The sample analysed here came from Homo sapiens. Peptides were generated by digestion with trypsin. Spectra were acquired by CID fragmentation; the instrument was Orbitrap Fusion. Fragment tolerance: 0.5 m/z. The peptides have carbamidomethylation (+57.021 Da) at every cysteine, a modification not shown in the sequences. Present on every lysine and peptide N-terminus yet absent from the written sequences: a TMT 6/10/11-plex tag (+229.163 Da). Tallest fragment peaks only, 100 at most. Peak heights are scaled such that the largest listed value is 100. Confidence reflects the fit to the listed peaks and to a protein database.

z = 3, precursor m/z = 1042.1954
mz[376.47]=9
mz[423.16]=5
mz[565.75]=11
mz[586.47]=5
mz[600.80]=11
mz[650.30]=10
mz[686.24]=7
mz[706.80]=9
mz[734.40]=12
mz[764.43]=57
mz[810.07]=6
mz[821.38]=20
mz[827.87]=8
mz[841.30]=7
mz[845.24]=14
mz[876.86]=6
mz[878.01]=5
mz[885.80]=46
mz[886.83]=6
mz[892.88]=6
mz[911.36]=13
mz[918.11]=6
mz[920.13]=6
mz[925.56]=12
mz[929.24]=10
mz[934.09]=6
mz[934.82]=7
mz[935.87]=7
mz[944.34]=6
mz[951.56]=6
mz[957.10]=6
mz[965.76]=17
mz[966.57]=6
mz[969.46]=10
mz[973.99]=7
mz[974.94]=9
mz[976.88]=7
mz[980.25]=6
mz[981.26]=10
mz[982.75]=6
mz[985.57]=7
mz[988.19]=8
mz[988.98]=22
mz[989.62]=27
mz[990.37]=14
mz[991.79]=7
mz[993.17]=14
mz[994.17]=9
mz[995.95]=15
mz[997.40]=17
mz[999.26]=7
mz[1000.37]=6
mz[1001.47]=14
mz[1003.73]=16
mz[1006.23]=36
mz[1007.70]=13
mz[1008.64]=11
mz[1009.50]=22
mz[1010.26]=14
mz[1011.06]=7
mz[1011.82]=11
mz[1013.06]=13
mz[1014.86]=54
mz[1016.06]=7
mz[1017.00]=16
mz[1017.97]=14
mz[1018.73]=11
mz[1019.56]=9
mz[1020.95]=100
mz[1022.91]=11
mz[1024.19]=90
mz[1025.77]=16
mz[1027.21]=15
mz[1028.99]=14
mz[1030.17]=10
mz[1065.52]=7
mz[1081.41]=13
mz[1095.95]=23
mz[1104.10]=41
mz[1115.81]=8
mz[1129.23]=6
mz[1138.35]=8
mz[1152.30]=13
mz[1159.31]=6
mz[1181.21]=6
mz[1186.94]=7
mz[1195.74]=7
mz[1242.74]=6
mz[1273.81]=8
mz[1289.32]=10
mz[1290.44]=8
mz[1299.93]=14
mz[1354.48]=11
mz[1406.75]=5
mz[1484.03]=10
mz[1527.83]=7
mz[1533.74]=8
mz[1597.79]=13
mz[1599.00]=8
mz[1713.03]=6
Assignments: 423.16 (b6^2+); 586.47 (b3); 600.80 (b10^2+); 650.30 (b11^2+); 706.80 (b12^2+); 734.40 (y5); 764.43 (b13^2+); 821.38 (y6); 845.24 (b6); 885.80 (b16^2+); 944.34 (b7); 965.76 (b17^2+); 989.62 (y17-H2O^2+); 997.40 (b8-H2O); 1022.91 (b18^2+); 1081.41 (y8); 1095.95 (b19^2+); 1152.30 (b20^2+); 1289.32 (b23^2+); 1354.48 (y10); 1527.83 (b13); 1597.79 (y13)
Peptide matches:
- RAEGSDVANAVLDGADCIM[Oxidation]LSGETAK (confidence 0.99)
Precursor mass error: +2.0 ppm
Share of listed intensity explained: 27%
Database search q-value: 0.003
Source protein: Pyruvate kinase PKM (PKM, P14618)